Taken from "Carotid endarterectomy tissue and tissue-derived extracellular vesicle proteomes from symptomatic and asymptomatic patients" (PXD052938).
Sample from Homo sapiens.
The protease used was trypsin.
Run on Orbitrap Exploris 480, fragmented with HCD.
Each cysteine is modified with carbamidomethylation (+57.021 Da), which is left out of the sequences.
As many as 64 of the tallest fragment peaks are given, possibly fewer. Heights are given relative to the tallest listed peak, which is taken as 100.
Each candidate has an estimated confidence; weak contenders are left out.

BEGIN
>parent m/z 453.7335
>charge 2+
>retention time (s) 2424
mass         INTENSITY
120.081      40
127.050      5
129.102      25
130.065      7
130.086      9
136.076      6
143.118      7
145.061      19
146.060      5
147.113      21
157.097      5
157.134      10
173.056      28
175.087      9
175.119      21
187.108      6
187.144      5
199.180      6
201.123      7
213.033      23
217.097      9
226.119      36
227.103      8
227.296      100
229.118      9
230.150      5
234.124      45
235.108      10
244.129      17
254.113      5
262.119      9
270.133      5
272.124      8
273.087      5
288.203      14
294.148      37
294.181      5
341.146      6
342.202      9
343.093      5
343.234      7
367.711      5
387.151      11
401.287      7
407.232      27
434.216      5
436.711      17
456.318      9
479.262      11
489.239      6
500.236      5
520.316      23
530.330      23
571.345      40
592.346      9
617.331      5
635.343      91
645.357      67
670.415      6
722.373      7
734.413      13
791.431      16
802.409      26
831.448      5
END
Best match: N[Deamidated]GVDLLM[Oxidation]K [99%]
Modified residues: deamidation on N1 and oxidation on M7 | Chemical formula: C38H67N9O14S | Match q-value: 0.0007 | Observed mass: 905.452 Da | Stretches of unproven order: none
Peak identities: 129.102 = y1-H2O, 130.086 = y1-NH3, 145.061 = a2, 147.113 = y1, 173.056 = b2, 230.150 = y2-CH4SO, 244.129 = a3, 254.113 = b3-H2O, 272.124 = b3, 294.148 = y2, 342.202 = int(DLL), 343.234 = y3-CH4SO, 367.711 = y6++, 387.151 = b4, 407.232 = y3, 456.318 = y4-CH4SO, 489.239 = int(DLLM[Oxidation]), 500.236 = b5, 520.316 = y4, 571.345 = y5-CH4SO, 617.331 = y5-H2O, 635.343 = y5, 670.415 = y6-CH4SO, 734.413 = y6, 791.431 = y7